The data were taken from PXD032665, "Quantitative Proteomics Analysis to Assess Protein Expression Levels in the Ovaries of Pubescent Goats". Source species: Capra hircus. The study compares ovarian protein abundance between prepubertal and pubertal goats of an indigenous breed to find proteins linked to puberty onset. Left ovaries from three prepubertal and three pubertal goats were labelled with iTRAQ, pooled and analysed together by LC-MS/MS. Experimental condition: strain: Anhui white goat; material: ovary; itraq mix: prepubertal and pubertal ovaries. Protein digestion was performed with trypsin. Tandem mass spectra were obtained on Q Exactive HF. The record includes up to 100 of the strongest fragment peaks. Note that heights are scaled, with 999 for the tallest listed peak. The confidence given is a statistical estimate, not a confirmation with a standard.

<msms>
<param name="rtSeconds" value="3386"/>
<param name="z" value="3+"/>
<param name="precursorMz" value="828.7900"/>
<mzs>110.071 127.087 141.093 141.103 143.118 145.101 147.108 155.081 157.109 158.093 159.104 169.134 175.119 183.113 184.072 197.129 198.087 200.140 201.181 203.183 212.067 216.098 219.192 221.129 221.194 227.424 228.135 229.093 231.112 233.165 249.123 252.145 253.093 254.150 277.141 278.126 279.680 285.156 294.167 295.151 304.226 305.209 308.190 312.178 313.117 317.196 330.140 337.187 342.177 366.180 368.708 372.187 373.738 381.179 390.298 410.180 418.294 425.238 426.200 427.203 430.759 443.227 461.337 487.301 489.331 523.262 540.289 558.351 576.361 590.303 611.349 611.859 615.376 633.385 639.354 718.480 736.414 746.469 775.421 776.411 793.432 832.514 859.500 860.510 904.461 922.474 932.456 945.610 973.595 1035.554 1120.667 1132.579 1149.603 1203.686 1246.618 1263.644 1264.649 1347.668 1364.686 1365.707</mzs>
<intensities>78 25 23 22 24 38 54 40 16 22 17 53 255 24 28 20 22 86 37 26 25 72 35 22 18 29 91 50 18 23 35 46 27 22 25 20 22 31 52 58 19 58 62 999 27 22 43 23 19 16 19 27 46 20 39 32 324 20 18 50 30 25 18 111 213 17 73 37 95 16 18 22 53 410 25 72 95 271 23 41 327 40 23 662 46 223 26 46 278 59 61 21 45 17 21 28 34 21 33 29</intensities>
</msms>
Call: (+304.21)-LASGINLFTNNLEGPVLDHR
Certainty: very strong
Chemical formula: C103[13C]7H178N31[15N]O33 | Calculated monoisotopic mass: 2483.3439 Da | Precursor error: +1.7 ppm | Backbone bonds with an ion: 19 of 19 | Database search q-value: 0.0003 | Measured neutral mass: 2483.348 Da | Residues the ladder does not order: none
Peak labels: 110.071 = immonium H, 127.087 = internal-GP-CO, 155.081 = internal-GP, 157.109 = y1-H2O, 158.093 = y1-NH3, 169.134 = internal-PV-CO, 175.119 = y1, 197.129 = internal-PV, 198.087 = internal-TN-H2O, 200.140 = internal-IN-CO, 216.098 = internal-TN, 221.129 = internal-FT-CO, 228.135 = internal-IN, 229.093 = internal-NN, 231.112 = internal-FT-H2O, 249.123 = internal-FT, 253.093 = internal-DH, 254.150 = internal-GPV, 285.156 = internal-GIN, 294.167 = y2-H2O, 295.151 = y2-NH3, 305.209 = intact tag, 312.178 = y2, 330.140 = internal-TNN, 342.177 = internal-NNL, 368.708 = y6^2, 372.187 = internal-SGIN, 390.298 = a1, 410.180 = y3-NH3, 418.294 = b1, 425.238 = internal-PVLD, 427.203 = y3, 461.337 = a2, 489.331 = b2, 523.262 = y4-NH3, 540.289 = y4, 558.351 = b3-H2O, 576.361 = b3, 615.376 = b4-H2O, 633.385 = b4, 639.354 = y5, 718.480 = a5, 736.414 = y6, 746.469 = b5, 775.421 = y7-H2O, 776.411 = y7-NH3, 793.432 = y7, 832.514 = a6, 860.510 = b6, 904.461 = y8-H2O, 922.474 = y8, 973.595 = b7, 1035.554 = y9, 1120.667 = b8, 1132.579 = y10-NH3, 1149.603 = y10, 1203.686 = b9-H2O, 1246.618 = y11-NH3, 1263.644 = y11, 1264.649 = y11 iso1, 1347.668 = y12-NH3, 1364.686 = y12